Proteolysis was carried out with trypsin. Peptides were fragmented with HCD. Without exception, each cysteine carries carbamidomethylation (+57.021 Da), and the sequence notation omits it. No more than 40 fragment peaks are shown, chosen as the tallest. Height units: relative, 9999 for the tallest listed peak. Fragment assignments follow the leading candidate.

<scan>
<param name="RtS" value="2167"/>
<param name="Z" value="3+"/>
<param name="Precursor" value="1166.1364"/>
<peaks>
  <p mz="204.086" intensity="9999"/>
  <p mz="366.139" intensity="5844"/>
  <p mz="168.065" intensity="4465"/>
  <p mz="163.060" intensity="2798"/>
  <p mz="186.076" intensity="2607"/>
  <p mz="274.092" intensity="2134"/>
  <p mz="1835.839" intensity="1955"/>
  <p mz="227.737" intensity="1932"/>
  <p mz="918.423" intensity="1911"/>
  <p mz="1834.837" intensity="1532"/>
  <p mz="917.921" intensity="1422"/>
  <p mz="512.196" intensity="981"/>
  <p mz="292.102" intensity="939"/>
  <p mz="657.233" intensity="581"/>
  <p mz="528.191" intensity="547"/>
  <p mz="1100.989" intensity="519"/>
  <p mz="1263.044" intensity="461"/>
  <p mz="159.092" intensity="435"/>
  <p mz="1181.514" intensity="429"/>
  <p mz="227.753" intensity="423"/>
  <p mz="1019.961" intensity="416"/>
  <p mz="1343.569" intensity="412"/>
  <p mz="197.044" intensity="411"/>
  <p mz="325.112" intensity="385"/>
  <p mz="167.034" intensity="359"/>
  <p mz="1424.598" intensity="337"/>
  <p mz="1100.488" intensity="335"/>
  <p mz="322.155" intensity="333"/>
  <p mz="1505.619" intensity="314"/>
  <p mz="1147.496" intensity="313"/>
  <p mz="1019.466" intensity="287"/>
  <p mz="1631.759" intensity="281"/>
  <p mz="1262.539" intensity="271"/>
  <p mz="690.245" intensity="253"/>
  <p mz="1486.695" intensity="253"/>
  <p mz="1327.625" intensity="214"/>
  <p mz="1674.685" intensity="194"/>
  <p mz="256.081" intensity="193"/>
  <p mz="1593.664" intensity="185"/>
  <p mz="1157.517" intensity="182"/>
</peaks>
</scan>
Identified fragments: no ion series assigned
Likeliest peptide: no reliable match
Precursor neutral mass: 3495.387 Da